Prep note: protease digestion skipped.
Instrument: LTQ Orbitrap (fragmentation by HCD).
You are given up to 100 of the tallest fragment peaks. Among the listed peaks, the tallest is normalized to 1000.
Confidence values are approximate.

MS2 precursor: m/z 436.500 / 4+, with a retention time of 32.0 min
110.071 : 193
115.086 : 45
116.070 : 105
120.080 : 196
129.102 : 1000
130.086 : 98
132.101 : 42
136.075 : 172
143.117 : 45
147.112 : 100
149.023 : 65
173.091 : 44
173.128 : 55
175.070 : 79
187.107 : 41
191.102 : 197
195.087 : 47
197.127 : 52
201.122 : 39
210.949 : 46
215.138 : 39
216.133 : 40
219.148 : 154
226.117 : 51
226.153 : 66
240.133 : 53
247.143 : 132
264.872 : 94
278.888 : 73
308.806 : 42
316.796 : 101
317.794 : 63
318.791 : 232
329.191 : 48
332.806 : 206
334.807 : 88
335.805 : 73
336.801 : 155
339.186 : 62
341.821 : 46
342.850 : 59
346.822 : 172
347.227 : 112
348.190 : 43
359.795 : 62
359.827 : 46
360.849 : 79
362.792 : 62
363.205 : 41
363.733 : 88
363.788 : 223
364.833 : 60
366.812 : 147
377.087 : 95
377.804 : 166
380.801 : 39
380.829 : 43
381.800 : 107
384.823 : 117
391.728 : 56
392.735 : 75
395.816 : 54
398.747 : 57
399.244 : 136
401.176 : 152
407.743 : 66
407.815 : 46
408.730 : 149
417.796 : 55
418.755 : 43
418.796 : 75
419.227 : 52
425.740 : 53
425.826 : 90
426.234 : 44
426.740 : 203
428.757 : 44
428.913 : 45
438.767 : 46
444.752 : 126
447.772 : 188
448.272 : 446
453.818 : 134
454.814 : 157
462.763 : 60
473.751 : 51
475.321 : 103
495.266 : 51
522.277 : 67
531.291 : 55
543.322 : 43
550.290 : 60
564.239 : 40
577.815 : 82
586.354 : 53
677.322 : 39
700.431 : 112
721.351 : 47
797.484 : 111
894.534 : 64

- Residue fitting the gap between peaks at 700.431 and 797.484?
  The difference is 97.053, which corresponds to proline (P), residue mass 97.053.

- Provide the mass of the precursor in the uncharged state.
  The neutral mass is 1741.971 Da, from (m/z − 1.00728) × 4.

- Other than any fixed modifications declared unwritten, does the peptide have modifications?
  Nope.

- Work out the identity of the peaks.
  147.112: y1, 347.227: y3, 475.321: y4, 700.431: y6, 797.484: y7, 399.244: y7++, 894.534: y8, 447.772: y8++, 543.322: y14+++, 407.743: y14++++, 721.351: b6, 473.751: b8++, 522.277: b9++, 495.266: b13+++, 129.102: y1-H2O, 130.086: y1-NH3, 586.354: y5-NH3, 438.767: y8-H2O++, 426.234: b4-H2O, 175.070: a2, 136.075: Imm-Y

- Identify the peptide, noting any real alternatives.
  DSKLNYKPPPQKSLK 99%